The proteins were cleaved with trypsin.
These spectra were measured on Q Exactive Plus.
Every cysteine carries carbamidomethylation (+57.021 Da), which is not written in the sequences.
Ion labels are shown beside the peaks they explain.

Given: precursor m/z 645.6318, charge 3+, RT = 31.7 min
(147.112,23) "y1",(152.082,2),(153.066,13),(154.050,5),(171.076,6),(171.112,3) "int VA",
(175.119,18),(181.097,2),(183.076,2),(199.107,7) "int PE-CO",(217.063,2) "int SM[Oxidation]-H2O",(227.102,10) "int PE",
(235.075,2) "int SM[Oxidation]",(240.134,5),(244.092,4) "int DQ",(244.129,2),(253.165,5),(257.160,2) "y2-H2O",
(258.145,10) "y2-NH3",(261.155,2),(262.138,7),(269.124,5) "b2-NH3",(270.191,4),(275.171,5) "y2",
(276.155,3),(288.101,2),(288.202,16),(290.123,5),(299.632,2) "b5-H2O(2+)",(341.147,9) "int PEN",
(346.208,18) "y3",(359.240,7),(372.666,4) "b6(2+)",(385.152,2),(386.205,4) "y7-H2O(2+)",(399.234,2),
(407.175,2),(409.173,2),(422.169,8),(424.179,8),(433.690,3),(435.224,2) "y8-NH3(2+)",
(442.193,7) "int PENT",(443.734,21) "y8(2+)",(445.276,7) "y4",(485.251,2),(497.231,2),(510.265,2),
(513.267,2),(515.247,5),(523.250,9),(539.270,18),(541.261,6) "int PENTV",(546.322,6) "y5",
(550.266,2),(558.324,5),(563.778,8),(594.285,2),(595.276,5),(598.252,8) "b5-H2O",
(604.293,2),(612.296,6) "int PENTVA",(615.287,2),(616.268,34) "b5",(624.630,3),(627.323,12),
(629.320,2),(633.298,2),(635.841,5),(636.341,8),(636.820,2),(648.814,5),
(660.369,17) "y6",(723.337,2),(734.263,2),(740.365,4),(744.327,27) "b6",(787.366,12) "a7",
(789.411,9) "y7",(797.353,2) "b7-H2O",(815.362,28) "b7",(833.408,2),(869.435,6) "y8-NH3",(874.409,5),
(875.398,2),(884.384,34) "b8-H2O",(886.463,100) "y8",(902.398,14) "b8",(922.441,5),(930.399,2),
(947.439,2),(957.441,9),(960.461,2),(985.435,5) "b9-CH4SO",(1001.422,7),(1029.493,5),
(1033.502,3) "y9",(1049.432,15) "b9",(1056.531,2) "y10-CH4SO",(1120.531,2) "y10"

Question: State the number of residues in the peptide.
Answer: Length: 17 residues.

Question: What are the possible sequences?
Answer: ERNTDQASM[Oxidation]PENTVAQK
Probability: 0.99
Not ruled out: none

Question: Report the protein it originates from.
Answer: Myosin-10 (Myh10, Q61879), residues 364 to 380.

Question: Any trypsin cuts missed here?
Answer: 1; cleavage was missed after R2.

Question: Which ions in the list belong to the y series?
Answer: y1, y2, y3, y4, y5, y6, y7, y8, y9 and y10.